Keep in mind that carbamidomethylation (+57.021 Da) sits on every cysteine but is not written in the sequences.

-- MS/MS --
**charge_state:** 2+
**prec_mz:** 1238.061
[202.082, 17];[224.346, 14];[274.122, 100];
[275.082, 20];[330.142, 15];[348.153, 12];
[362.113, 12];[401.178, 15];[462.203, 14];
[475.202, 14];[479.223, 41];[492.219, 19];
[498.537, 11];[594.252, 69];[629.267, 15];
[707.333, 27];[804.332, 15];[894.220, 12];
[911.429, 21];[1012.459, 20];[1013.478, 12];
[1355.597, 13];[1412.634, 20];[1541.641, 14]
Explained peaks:
479.223: y3
594.252: y4
707.333: y5
911.429: y7
1012.459: y8
1355.597: y11
1412.634: y12
274.122: b2
475.202: b4
348.153: y2-NH3
462.203: y3-NH3
804.332: b7-NH3
202.082: int(NS)
275.082: int(CN)
330.142: int(NSQ)
362.113: int(CNS)
401.178: int(NSQA)
Candidates:
#1 LCNSQAFIEGDVETGFIDNW(diox)K - 40%

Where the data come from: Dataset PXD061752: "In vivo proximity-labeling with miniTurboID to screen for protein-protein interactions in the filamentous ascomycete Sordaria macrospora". The sample originates from Sordaria macrospora. Conditions of this sample: material: mycelium, biotin affinity-enriched proteins; medium: Biomalt maize medium. The proteins were cleaved with trypsin. Tandem mass spectra were obtained on Q Exactive HF. Fragment peaks have been charge-reduced to 1+ wherever their charge could be determined.